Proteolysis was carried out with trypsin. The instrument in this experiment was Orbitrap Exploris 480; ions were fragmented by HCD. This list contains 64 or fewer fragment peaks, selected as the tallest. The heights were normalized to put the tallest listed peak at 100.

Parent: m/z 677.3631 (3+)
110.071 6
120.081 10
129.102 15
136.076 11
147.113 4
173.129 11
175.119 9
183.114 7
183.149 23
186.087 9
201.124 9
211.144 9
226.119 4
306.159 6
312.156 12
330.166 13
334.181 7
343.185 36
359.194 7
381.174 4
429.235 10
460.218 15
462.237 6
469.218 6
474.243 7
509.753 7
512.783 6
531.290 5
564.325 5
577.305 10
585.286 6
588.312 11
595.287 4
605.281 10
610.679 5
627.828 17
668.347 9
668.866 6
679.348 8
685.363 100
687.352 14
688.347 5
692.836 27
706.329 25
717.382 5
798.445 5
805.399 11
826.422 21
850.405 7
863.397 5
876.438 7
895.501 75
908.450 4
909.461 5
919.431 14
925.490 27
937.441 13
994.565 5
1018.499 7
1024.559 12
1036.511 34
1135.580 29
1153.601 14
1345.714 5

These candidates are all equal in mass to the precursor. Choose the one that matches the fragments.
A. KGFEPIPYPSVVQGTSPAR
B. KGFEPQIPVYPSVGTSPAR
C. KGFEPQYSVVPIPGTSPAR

Choose C, KGFEPQYSVVPIPGTSPAR.

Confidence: 99%
Matched peaks: 175.119: y1, 531.290: y5, 588.312: y6, 685.363: y7, 343.185: y7^2+, 798.445: y8, 895.501: y9, 994.565: y10, 462.237: b4, 687.352: b6, 850.405: b7, 937.441: b8, 1036.511: b9, 1135.580: b10, 1345.714: b12, 334.181: y7-H2O^2+, 919.431: b8-H2O, 460.218: b8-H2O^2+, 1018.499: b9-H2O, 509.753: b9-H2O^2+, 183.149: int PI-CO, 211.144: int PI, 226.119: int PQ, 120.081: immonium F, 136.076: immonium Y
Probably co-isolated: ANLTFTPPADGAAVTMQNGR, 3+, precursor 678.00. Ions: 186.087: b2, 474.243: y4, 605.281: y5, 706.329: y6, 805.399: y7, 876.438: y8